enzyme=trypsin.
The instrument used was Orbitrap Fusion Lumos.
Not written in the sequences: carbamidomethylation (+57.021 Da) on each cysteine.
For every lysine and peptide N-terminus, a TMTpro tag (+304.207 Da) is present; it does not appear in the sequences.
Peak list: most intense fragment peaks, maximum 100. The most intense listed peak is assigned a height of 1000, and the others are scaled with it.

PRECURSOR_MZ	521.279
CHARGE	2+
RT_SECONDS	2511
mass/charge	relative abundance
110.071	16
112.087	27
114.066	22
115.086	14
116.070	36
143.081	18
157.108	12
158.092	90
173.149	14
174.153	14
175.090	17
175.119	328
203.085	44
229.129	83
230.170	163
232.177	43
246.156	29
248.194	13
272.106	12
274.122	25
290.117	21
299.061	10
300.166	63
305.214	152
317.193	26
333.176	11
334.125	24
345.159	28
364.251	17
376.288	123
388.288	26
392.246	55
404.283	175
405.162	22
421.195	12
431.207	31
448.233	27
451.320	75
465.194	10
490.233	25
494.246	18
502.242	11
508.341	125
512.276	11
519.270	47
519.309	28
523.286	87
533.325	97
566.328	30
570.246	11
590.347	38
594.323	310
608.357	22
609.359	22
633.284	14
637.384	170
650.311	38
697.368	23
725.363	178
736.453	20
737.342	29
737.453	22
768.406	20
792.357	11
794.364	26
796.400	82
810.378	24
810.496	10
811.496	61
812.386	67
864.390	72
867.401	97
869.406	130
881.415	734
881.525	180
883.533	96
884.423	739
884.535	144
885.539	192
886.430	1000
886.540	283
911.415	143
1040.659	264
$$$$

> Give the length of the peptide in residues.
7 residues in total.

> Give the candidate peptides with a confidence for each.
SMAMAAR, probability 99%

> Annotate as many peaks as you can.
y1+ = 175.119, b3+ = 594.323, b4+ = 725.363, cleaved tag = 305.214, y1-NH3+ = 158.092, b2+ = 523.286, y2-NH3+ = 229.129, b5+ = 796.400, y3-NH3+ = 300.166, b1+ = 392.246, y5+ = 519.270, y6+ = 650.311, y4-NH3+ = 431.207, a3+ = 566.328, y2+ = 246.156, int(AMAA) = 345.159, y4+ = 448.233, Imm-R-NH3 = 112.087, y3+ = 317.193, int(AMA) = 274.122, int(MAM) = 334.125, a4+ = 697.368, int(MAMA) = 405.162, a5+ = 768.406, a1+ = 364.251, y6-NH3+ = 633.284, y1-H2O+ = 157.108, p-H2O++ = 512.276, y5-NH3+ = 502.242

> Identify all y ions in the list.
y1, y2, y3, y4, y5 and y6.

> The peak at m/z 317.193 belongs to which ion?
The ion y3+ gives the peak at m/z 317.193; it corresponds to the last 3 residues (AAR), charge 1+.